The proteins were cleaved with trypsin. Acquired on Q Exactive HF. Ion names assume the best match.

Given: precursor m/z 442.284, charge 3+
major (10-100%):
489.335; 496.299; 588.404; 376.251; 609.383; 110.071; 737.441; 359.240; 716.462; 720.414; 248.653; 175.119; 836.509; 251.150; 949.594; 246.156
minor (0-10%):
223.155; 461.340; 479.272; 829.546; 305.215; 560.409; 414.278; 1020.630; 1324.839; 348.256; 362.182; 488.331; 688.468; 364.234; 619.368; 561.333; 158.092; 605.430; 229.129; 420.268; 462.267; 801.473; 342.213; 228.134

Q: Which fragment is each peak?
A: 175.119 is y1+, 246.156 is y2+, 359.240 is y3+, 496.299 is y4+, 248.653 is y4++, 609.383 is y5+, 737.441 is y6+, 836.509 is y7+, 949.594 is y8+, 376.251 is b1+, 489.335 is b2+, 588.404 is b3+, 716.462 is b4+, 829.546 is b5+, 158.092 is y1-NH3+, 229.129 is y2-NH3+, 342.213 is y3-NH3+, 479.272 is y4-NH3+, 720.414 is y6-NH3+, 348.256 is a1+, 461.340 is a2+, 560.409 is a3+, 688.468 is a4+, 1324.839 is precursor+, 223.155 is internal LH-CO, 228.134 is internal VQ, 251.150 is internal LH, 364.234 is internal LHL, 110.071 is imm(H), 305.215 is intact tag

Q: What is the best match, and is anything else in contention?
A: (+304.21)-ALVQLHLAR
Confidence: confident

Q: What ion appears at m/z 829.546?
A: m/z 829.546 is identified as b5+, representing the first 5 residues (ALVQL), charge 1+.